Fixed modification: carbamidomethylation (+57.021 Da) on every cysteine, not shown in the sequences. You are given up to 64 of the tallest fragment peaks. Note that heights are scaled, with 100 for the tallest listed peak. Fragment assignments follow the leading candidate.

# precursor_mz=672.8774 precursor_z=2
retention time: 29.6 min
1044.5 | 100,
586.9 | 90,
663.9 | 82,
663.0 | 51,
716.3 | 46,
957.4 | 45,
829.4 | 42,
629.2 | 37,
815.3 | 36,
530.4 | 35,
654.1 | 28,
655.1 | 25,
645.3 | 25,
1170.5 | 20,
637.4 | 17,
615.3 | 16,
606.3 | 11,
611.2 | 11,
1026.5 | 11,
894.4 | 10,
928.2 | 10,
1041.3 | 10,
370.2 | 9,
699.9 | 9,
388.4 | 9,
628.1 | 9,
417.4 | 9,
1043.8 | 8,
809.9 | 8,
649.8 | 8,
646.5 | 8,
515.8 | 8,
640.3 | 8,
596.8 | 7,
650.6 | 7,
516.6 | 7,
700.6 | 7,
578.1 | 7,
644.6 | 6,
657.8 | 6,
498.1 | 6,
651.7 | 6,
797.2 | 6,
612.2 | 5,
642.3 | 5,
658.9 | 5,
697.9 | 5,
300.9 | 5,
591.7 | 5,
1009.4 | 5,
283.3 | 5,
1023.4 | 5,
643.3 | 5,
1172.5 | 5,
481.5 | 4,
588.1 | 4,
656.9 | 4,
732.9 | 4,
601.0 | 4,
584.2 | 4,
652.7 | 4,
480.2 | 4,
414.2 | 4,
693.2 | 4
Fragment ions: 417.4 is y3 | 530.4 is y4 | 645.3 is y5 | 716.3 is y6 | 829.4 is y7 | 957.4 is y8 | 1044.5 is y9 | 1172.5 is y10 | 586.9 is y10^2 | 637.4 is y11^2 | 300.9 is b3 | 629.2 is b6 | 815.3 is b8 | 928.2 is b9 | 1041.3 is b10 | 1170.5 is b11 | 1026.5 is y9-H2O | 370.2 is b4-H2O | 498.1 is b5-H2O | 611.2 is b6-H2O | 797.2 is b8-H2O | 1023.4 is b10-H2O | 628.1 is y5-NH3 or y11-H2O^2 | 663.9 is parent-H2O^2
Best hit: ATKSQIADLLER [0.99]
Chemical formula: C57H101N17O20 | Precursor error: -0.5 ppm | Bond coverage: 11 of 11 | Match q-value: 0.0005 | From protein: Formate acetyltransferase (C8U37_10680, A0A2T5IM95) | Position in protein: 739-750 | Taxon: Trichococcus patagoniensis | Neutral mass: 1343.740 Da | Order not fixed by the main ion series: none

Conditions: Biological source: Trichococcus patagoniensis. Enzyme: trypsin. Peptides were fragmented with CID and the spectra were recorded on LTQ Orbitrap. MS2 resolution: low (0.5 m/z tolerance).